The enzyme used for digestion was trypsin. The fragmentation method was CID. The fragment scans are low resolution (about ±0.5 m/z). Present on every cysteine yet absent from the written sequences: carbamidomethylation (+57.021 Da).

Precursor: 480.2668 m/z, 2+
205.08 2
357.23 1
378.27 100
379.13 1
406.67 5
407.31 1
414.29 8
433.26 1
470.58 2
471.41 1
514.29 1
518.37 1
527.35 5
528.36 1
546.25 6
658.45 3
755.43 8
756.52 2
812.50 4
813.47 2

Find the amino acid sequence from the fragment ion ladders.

Since the precursor at m/z 480.2668 has charge 2+, its neutral mass is 958.519 Da.

Take water plus a proton (19.018) as the start and read the y series from the C-terminus:
y? 414.29: +395.27 = a gap, left open
y? 527.35: +113.06 = L/I
y? 658.45: +131.10 = M
y? 755.43: +96.98 = P
y? 812.50: +57.07 = G
Delta mass, final y ion to intact peptide (MH+): 147.03 = F

We read the b series from the N-terminus, starting from a proton (1.007):
b2 205.08: +204.07 = a gap that could be F + G, or G + M(+15.99)
b4 433.26: +228.18 = a gap that could be D + L/I, or E + V, or M + P, or N + N
b5 546.25: +112.99 = L/I
b? 813.47: +267.22 = a gap, left open
Interval from the last b ion to the full peptide (MH+ less H2O): 128.05 = K/Q

Result: FGPML<267.22>(K/Q), incomplete where a mass is shown. Leu and Ile weigh the same, so both are written L.

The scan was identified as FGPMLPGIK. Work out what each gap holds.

- PGI: calculated 267.158, observed 267.22
Total: 958.531 Da calculated, 958.519 Da from the precursor.

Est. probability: 90%
Peak labels: y4+ at 414.29; y5+ at 527.35; y6+ at 658.45; y7+ at 755.43; y7++ at 378.27; y8+ at 812.50; y8++ at 406.67; b2+ at 205.08; b4+ at 433.26; b5+ at 546.25; b8+ at 813.47; y7+ M+1 at 756.52